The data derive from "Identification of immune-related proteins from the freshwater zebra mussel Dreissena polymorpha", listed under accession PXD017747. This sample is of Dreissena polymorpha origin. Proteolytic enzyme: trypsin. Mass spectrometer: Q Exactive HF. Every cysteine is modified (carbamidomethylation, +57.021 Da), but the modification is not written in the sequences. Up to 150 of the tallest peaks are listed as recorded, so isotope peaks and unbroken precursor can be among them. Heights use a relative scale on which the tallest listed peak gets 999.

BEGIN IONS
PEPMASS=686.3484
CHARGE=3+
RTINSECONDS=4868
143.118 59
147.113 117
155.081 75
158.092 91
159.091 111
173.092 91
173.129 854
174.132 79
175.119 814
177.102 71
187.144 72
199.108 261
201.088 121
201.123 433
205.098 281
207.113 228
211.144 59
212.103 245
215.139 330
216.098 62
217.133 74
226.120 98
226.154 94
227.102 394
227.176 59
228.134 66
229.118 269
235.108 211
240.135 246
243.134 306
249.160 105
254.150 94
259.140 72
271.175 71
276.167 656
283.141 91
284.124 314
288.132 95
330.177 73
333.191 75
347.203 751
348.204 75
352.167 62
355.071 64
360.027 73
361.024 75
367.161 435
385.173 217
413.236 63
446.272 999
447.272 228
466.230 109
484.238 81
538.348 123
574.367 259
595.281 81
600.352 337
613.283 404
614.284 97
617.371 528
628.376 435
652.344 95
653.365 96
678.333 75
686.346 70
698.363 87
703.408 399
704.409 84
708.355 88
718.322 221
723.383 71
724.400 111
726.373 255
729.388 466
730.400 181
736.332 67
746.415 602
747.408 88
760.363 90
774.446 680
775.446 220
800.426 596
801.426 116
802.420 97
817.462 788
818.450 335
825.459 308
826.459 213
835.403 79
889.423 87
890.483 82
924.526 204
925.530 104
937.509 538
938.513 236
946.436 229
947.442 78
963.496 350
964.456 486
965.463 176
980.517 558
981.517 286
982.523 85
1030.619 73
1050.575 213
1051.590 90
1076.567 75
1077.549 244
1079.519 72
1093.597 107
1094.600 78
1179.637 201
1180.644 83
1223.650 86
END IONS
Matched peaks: 175.12 is y1 +R; 276.17 is y2 +T; 347.20 is y3 +A; 446.27 is y4 +V; 617.37 is y5 +K[Carbamyl]; 746.42 is y6 +E; 817.46 is y7 +A; 980.52 is y8 +Y; 1093.60 is y9 +L; 205.10 is b2 +FG; 352.17 is b3 +F; 736.33 is b7; 835.40 is b8 +V; 964.46 is b9 +E; 158.09 is y1-NH3; 259.14 is y2-NH3; 330.18 is y3-NH3; 600.35 is y5-NH3; 729.39 is y6-NH3; 800.43 is y7-NH3; 963.50 is y8-NH3; 1076.57 is y9-NH3; 718.32 is b7-H2O; 946.44 is b9-H2O; 177.10 is a2; 686.35 is parent 3+; 155.08 is int(AT-H2O); 173.09 is int(AT); 173.13 is int(TV-CO); 199.11 is int(PE-CO); 201.09 is int(AE); 201.12 is int(TV); 207.11 is int(YA-CO); 215.14 is int(EL-CO); 227.10 is int(PE); 229.12 is int(VE); 235.11 is int(YA); 243.13 is int(EL); 271.18 is int(K[Carbamyl]V); 284.12 is int(PEG); 385.17 is int(PEGT); 484.24 is int(PEGTV); 613.28 is int(PEGTVE); 174.13 is int(TV-CO) M+1; 348.20 is y3 M+1; 447.27 is y4 M+1; 614.28 is int(PEGTVE) M+1; 801.43 is y7-NH3 M+1; 947.44 is b9-H2O M+1; 965.46 is b9 M+1; 981.52 is y8 M+1; 982.52 is y8 M+2; 1094.60 is y9 M+1
Candidate sequences: {"FGFPEGTVELYAEK[Carbamyl]VATR": 0.90}
Modified residues: carbamylation on K14
Formula: C94H141N23O29
Theoretical neutral mass: 2056.0266 Da
Precursor error: -1.5 ppm
Matched intensity: 62%
Bonds covered: 13 of 17
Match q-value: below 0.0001
Source protein: 40S ribosomal protein S3 (DPMN_117223, A0A9D4KPG3)
Organism: Dreissena polymorpha
Measured neutral mass: 2056.023 Da